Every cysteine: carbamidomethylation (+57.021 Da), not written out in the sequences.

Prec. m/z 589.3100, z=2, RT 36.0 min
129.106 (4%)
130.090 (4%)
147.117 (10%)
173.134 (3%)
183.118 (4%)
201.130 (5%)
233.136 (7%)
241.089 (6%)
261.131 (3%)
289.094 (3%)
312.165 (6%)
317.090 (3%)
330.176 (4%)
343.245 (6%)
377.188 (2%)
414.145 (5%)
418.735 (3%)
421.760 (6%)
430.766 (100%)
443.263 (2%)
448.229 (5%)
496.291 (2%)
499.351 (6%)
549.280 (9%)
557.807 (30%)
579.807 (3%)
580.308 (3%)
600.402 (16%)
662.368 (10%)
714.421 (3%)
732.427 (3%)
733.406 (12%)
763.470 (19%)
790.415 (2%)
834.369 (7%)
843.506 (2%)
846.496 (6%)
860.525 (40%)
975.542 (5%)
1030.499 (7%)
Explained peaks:
580.31	p-18^2
Rank 1: EGMPYTRPVK, probability 60%; GSLEQIMKDR with an M+1 precursor, probability 10%
Different peptides fit this precursor.
Precursor neutral mass: 1176.605 Da

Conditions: Sample source (organism): Homo sapiens. Fragmentation technique: HCD.